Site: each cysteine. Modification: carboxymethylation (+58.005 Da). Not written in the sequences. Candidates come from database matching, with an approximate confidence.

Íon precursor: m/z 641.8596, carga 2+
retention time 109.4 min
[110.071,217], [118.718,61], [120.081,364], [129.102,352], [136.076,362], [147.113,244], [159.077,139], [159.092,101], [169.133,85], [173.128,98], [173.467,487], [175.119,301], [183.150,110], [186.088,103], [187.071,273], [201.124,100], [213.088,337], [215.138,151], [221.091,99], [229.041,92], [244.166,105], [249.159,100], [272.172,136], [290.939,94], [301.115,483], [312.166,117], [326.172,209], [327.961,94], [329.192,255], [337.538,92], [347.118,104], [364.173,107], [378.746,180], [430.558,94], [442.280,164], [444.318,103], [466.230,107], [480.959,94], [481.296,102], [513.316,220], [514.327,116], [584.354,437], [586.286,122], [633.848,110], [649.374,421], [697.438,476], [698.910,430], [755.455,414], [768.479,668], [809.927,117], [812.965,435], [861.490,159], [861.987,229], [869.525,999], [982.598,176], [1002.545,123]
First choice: DANLTALAAIGPR (high, 99%)
Modified residues: none
Theoretical neutral mass: 1281.7041 Da
Intensity explained: 40%
Precursor neutral mass: 1281.705 Da
Stretches of unproven order: D1-A2
Ion assignments: {"159.077": "a2", "175.119": "y1", "187.071": "b2", "272.172": "y2", "301.115": "b3", "312.166": "y3-NH3", "329.192": "y3", "442.280": "y4", "513.316": "y5", "584.354": "y6", "586.286": "b6", "697.438": "y7", "768.479": "y8", "869.525": "y9", "982.598": "y10"}

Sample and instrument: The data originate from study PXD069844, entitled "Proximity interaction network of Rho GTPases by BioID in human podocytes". Taxon: Homo sapiens. Sample details: material: immortalized podocytes, streptavidin pulldown; treatment: BioID bait Cdc42; genotype: wild type. The sample was digested using trypsin. The data come from Orbitrap Fusion.